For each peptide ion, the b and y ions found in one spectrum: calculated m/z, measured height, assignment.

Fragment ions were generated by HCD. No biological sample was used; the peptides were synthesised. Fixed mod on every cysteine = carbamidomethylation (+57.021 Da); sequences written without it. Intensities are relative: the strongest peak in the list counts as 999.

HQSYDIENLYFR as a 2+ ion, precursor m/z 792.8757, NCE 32
[175.119, 100] (y(1))
[266.125, 569] (b(2))
[322.187, 60] (y(2))
[353.157, 60] (b(3))
[485.251, 70] (y(3))
[516.220, 10] (b(4))
[598.335, 50] (y(4))
[631.247, 60] (b(5))
[712.378, 140] (y(5))
[724.346, 10] (y(11)^2)
[744.331, 30] (b(6))
[841.420, 160] (y(6))
[873.374, 20] (b(7))
[954.504, 330] (y(7))
[987.417, 30] (b(8))
[1069.531, 190] (y(8))
[1100.501, 20] (b(9))
[1232.595, 210] (y(9))
[1263.564, 20] (b(10))
[1319.627, 999] (y(10))
[1447.685, 280] (y(11))

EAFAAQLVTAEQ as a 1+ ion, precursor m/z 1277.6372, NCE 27
[419.193, 210] (b(4))
[448.204, 70] (y(4))
[490.230, 210] (b(5))
[547.272, 160] (y(5))
[618.288, 519] (b(6))
[660.356, 200] (y(6))
[731.372, 999] (b(7))
[788.415, 110] (y(7))
[830.441, 739] (b(8))
[931.488, 360] (b(9))
[1002.525, 230] (b(10))
[1131.568, 150] (b(11))

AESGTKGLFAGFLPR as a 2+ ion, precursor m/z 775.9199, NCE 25
[175.119, 60] (y(1))
[201.087, 60] (b(2))
[272.172, 160] (y(2))
[288.119, 30] (b(3))
[385.256, 60] (y(3))
[446.188, 100] (b(5))
[532.324, 40] (y(4))
[553.329, 170] (y(10)^2)
[574.283, 110] (b(6))
[589.346, 150] (y(5))
[603.853, 70] (y(11)^2)
[631.305, 60] (b(7))
[632.364, 100] (y(12)^2)
[660.383, 220] (y(6))
[675.880, 999] (y(13)^2)
[740.401, 110] (y(14)^2)
[744.389, 180] (b(8))
[807.451, 350] (y(7))
[891.457, 70] (b(9))
[920.535, 140] (y(8))
[962.494, 80] (b(10))
[977.557, 759] (y(9))
[1019.516, 40] (b(11))
[1105.652, 160] (y(10))
[1166.584, 40] (b(12))
[1206.699, 30] (y(11))
[1263.721, 30] (y(12))
[1279.668, 90] (b(13))
[1350.753, 50] (y(13))
[1376.721, 20] (b(14))